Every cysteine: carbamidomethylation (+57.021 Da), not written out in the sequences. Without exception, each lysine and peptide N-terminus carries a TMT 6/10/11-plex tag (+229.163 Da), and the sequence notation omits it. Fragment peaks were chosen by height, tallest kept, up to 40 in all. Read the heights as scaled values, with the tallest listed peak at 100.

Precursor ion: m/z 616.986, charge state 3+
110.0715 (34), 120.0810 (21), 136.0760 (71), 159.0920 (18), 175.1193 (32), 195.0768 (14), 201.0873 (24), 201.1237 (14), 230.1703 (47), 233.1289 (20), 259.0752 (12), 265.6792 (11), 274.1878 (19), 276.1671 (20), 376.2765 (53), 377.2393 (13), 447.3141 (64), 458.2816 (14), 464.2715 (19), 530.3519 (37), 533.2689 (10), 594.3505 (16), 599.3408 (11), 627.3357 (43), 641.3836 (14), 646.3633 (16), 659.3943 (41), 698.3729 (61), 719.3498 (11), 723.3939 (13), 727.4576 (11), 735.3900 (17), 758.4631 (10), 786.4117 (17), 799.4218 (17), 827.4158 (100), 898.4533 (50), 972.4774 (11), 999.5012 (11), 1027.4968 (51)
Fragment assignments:
| m/z | ion |
|---|---|
| 120.08 | imm. F |
| 136.08 | imm. Y |
| 201.09 | internal-AE |
| 230.17 | cleaved tag |
| 376.28 | y1 |
| 377.24 | b1 |
| 447.31 | y2 |
| 464.27 | b2 |
| 530.35 | y3-CH4SO |
| 594.35 | y3 |
| 599.34 | a3 |
| 627.34 | b3 |
| 659.39 | y4-CH4SO |
| 698.37 | b4 |
| 723.39 | y4 |
| 758.46 | y5-CH4SO |
| 799.42 | a5 |
| 827.42 | b5 |
| 898.45 | b6 |
| 999.50 | a7 |
| 1027.50 | b7 |
Sequence: FSYAEAEVEM(ox)AK
Confidence: very strong
Monoisotopic mass: 1847.9381 Da
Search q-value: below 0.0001
From protein: NADH:ubiquinone oxidoreductase subunit V3 (NdufV3, Q9VZ01)
Organism: Drosophila melanogaster
Measured neutral mass: 1847.936 Da

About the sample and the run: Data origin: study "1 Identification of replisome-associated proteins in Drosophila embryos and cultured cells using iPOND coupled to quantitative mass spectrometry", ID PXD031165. The material is from Drosophila melanogaster. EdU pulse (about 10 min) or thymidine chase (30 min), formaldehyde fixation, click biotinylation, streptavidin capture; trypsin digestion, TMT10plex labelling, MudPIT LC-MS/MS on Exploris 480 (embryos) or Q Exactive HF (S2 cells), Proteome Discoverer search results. Experimental condition: extract: iPOND streptavidin pull-down of EdU-labelled nascent chromatin; multiplexed conditions: EdU pulse and thymidine chase replicates. Peptides were generated by digestion with trypsin. For these spectra the fragmentation method was HCD.